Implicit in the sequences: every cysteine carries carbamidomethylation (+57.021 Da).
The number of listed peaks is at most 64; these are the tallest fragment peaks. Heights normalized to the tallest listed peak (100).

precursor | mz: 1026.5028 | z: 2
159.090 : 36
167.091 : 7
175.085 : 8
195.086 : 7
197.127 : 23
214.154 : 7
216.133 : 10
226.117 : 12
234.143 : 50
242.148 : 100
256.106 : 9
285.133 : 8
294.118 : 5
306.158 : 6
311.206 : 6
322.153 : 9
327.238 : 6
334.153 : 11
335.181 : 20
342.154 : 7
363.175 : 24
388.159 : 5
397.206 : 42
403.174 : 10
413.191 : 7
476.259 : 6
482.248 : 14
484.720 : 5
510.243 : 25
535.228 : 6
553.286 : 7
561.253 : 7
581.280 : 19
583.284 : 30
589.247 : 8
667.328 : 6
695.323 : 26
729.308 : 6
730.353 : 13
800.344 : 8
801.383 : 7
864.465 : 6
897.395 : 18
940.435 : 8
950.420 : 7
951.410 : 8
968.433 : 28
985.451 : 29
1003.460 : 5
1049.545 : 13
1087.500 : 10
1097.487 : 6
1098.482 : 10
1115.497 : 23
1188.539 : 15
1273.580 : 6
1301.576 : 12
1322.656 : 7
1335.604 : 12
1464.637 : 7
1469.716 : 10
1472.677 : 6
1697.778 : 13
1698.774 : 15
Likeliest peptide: GAILPAGHFANW(+15.99)AFWYSK
Probability: 0.90
Other possibilities: nothing close
Modified residues: oxidation on W12
Molecular formula: C101H134N24O23
Error: -7.0 ppm
Intensity explained: 63%
Cleavages seen: 11 of 17
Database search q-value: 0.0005
Protein match: Type I phosphodiesterase/nucleotide pyrophosphatase (Fjoh_0023, A5FP14)
Protein positions: 158-175
Protein's organism: Flavobacterium johnsoniae
Assigned peaks: imm(W) = 159.090, int(GH-CO) = 167.091, int(GH) = 195.086, a3 = 214.154, y2-H2O = 216.133, int(PAG) = 226.117, y2 = 234.143, b3 = 242.148, int(HF) = 285.133, int(FW-CO) = 306.158, int(FW) = 334.153, int(GHF) = 342.154, int(PAGH) = 363.175, int(ANW(+15.99)) = 388.159, y3 = 397.206, int(AGHF) = 413.191, int(PAGHF) = 510.243, int(FANW(+15.99)) = 535.228, int(PAGHFA) = 581.280, y4 = 583.284, y5 = 730.353, y6 = 801.383, b9 = 864.465, y7-H2O = 985.451, y7 = 1003.460, b11 = 1049.545, y9 = 1188.539, b13 = 1322.656, y10 = 1335.604, b14 = 1469.716, y11 = 1472.677, y14 = 1697.778, y14 M+1 = 1698.774

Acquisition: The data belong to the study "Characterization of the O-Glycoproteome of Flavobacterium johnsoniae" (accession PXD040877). The sample analysed here came from Flavobacterium johnsoniae UW101. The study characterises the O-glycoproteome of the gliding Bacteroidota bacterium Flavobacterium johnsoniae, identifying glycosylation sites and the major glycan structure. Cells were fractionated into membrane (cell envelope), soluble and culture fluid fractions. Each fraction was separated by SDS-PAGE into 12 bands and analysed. Sample details: strain: UW101; material: soluble fraction; extract: SDS-PAGE gel bands, trypsin digest. Protease: trypsin. The mass spectrometer was Orbitrap Fusion Lumos.